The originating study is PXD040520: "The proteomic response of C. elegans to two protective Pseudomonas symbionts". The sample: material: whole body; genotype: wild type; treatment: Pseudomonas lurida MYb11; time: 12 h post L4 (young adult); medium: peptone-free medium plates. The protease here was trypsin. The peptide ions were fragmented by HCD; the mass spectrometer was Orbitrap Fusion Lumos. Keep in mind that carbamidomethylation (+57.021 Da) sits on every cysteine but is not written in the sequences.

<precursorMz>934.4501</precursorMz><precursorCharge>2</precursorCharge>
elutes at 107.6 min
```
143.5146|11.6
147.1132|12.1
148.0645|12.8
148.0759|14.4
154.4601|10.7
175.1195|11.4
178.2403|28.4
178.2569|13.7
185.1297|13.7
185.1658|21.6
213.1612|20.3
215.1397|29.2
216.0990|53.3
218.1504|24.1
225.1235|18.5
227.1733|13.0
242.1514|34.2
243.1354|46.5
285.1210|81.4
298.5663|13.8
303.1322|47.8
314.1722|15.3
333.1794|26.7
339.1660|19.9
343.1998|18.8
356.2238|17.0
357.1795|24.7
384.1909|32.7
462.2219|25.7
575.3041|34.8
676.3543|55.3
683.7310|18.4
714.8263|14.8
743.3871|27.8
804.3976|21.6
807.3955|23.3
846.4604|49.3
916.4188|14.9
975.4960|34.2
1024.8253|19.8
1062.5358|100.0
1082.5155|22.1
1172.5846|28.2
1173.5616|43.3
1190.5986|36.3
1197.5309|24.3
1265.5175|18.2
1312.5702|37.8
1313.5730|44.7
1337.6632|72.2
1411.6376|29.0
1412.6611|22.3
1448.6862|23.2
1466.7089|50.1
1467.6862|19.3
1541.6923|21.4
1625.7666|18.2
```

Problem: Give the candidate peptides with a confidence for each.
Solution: TNSVEFQSEGLTLEDAK 0.99

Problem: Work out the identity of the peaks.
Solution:
m/z 147.1132: y1
m/z 215.1397: int LT
m/z 216.0990: b2
m/z 218.1504: y2
m/z 225.1235: int LE-H2O
m/z 243.1354: int LE
m/z 285.1210: b3-H2O
m/z 303.1322: b3
m/z 333.1794: y3
m/z 384.1909: b4-H2O
m/z 462.2219: y4
m/z 575.3041: y5
m/z 676.3543: y6
m/z 846.4604: y8
m/z 975.4960: y9
m/z 1062.5358: y10
m/z 1172.5846: y11-H2O
m/z 1173.5616: y11-NH3
m/z 1190.5986: y11
m/z 1337.6632: y12
m/z 1448.6862: y13-H2O
m/z 1466.7089: y13

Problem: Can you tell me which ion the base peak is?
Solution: Identity of m/z 1062.5358: y10 - the last 10 residues (SEGLTLEDAK), charge 1+.